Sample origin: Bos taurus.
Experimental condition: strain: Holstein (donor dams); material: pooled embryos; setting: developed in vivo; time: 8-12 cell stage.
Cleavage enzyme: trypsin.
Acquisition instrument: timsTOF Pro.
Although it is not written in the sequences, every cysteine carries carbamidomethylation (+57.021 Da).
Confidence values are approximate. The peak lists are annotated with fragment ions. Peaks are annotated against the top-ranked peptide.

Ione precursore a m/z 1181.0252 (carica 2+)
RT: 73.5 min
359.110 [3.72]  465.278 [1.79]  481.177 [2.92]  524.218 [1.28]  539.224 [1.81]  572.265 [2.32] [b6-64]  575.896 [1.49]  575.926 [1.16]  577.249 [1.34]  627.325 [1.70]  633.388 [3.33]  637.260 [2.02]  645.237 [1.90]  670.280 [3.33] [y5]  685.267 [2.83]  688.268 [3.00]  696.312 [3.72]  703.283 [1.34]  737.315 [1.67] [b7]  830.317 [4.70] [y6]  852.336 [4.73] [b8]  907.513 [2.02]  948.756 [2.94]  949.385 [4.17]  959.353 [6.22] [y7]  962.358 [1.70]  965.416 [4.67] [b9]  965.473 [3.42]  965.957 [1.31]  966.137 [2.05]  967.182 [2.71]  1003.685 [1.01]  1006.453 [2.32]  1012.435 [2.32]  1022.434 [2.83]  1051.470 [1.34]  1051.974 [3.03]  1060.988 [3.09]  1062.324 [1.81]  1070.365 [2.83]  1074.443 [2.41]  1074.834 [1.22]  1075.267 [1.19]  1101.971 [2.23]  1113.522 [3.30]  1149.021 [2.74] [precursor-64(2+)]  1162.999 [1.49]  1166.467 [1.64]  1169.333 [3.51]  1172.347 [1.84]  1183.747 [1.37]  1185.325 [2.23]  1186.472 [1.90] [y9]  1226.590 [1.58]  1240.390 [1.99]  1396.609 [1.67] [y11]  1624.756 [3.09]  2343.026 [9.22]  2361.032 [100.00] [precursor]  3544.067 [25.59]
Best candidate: LM(+15.99)SSNSTDLPLNIECFM(+15.99)NDK (confidence 90%)
Modified residues: oxidation on M2 and oxidation on M17
Molecular formula: C97H157N25O37S3
Precursor mass error: +1.0 ppm
Matched intensity: 49%
Bond coverage: 7 of 19
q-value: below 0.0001
Protein match: Heat shock protein 105 kDa (HSPH1, Q0IIM3)
Organism: Bos taurus